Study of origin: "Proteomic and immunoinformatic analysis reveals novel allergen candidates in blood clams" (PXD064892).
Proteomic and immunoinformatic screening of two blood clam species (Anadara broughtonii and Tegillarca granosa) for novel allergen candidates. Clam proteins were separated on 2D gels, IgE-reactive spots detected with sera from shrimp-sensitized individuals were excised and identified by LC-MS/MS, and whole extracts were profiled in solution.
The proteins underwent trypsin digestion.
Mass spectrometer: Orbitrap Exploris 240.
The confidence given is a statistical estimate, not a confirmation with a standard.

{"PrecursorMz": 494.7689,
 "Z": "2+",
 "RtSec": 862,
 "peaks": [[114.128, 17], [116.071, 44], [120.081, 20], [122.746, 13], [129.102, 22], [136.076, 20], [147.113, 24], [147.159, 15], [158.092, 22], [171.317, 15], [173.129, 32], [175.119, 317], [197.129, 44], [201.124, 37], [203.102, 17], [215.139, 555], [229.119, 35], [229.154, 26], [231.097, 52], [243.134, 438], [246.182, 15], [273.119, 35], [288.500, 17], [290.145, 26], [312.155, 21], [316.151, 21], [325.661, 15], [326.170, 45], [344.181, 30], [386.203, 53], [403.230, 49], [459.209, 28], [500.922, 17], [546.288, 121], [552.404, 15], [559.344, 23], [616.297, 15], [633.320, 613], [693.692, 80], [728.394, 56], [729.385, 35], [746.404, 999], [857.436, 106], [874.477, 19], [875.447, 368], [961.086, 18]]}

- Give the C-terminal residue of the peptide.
  Arginine (R)

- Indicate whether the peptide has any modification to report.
  Yes, namely deamidation on Q5.

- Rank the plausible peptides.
  IEISQ[Deamidated]LER
Match confidence: 0.95

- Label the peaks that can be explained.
  175.119: y1, 546.288: y4, 633.320: y5, 746.404: y6, 875.447: y7, 243.134: b2, 158.092: y1-NH3, 616.297: y5-NH3, 728.394: y6-H2O, 857.436: y7-H2O, 215.139: a2, 173.129: int. IS-CO, 201.124: int. IS, 459.209: int. EISQ[Deamidated]

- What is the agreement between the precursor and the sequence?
  The m/z calculates to 494.7691, so the error is -0.4 ppm.

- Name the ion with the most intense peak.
  The m/z 746.404 peak is y6, meaning the last 6 residues (ISQLER), charge 1+.

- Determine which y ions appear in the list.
  y1, y4, y5, y6 and y7.